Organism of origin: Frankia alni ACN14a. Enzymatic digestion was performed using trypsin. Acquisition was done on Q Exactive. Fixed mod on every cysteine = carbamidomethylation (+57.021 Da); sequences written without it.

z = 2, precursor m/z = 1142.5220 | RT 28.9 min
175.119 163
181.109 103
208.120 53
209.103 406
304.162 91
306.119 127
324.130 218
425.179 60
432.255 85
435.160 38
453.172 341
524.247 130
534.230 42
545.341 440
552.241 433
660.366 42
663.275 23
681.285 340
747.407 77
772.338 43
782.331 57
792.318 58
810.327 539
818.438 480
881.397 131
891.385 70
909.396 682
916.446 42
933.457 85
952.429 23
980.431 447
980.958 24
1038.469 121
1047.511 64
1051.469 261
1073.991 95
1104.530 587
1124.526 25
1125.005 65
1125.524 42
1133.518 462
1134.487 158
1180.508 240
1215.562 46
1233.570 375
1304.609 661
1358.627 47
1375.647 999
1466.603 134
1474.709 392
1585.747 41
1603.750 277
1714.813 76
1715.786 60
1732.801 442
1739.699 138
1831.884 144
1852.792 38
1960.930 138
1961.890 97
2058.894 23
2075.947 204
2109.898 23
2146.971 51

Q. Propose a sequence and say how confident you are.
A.
1. HADEVEEVAAEGNDASDLKER - 99%

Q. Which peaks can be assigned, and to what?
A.
- y1, 175.12
- a2, 181.11
- b2, 209.10
- y2, 304.16
- b3-H2O, 306.12
- b3, 324.13
- a4, 425.18
- y3, 432.26
- b4-H2O, 435.16
- b4, 453.17
- a5, 524.25
- b5-H2O, 534.23
- y4, 545.34
- b5, 552.24
- y5, 660.37
- b6-H2O, 663.28
- b6, 681.29
- y6, 747.41
- a7, 782.33
- b7-H2O, 792.32
- b7, 810.33
- y7, 818.44
- a8, 881.40
- b8-H2O, 891.39
- b8, 909.40
- y17^2+, 916.45
- y8, 933.46
- b9, 980.43
- y18^2+, 980.96
- y19^2+, 1038.47
- y9, 1047.51
- b10, 1051.47
- y20^2+, 1073.99
- y10, 1104.53
- p-H2O^2+, 1133.52
- b11, 1180.51
- y11-H2O, 1215.56
- y11, 1233.57
- y12, 1304.61
- y13-NH3, 1358.63
- y13, 1375.65
- b14, 1466.60
- y14, 1474.71
- y15-H2O, 1585.75
- y15, 1603.75
- y16-NH3, 1715.79
- y16, 1732.80
- b17, 1739.70
- b18, 1852.79
- y19-NH3, 2058.89
- y19, 2075.95
- y20, 2146.97